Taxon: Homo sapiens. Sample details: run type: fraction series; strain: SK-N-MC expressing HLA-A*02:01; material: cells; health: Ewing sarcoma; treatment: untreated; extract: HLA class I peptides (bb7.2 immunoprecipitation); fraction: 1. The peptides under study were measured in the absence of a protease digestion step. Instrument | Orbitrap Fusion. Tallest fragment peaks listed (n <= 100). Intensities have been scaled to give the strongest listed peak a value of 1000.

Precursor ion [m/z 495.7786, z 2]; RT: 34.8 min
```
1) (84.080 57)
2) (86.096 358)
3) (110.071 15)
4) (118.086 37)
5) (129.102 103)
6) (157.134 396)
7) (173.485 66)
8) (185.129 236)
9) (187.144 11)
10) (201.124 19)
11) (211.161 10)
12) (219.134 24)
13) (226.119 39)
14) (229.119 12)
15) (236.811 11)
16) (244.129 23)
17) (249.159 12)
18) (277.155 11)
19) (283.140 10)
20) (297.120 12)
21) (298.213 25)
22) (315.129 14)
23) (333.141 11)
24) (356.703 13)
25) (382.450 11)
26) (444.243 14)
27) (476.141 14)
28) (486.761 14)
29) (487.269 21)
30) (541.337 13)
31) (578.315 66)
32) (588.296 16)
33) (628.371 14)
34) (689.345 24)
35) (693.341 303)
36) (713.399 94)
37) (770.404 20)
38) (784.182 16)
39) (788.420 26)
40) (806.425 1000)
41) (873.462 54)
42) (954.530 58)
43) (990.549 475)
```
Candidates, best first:
- AIIDKSGSTV | 0.99
Mods: none; Error: +3.3 ppm; Share of listed intensity explained: 84%; Source protein: AP-3 complex subunit mu-1 (AP3M1, Q9Y2T2); Protein positions: 189-198; Taxon: Homo sapiens; Residues the ladder does not order: A1-I2, G7-S8
Explained peaks: 118.09 [y1], 219.13 [y2], 578.32 [y6], 693.34 [y7], 806.43 [y8], 185.13 [b2], 298.21 [b3], 541.34 [b5], 628.37 [b6], 873.46 [b9], 201.12 [y2-H2O], 788.42 [y8-H2O], 157.13 [a2], 487.27 [parent-NH3++], 990.55 [parent], 229.12 [internal ID], 244.13 [internal DK], 333.14 [internal SGST], 444.24 [internal IDKS], 84.08 [immonium K-NH3], 86.10 [immonium L/I]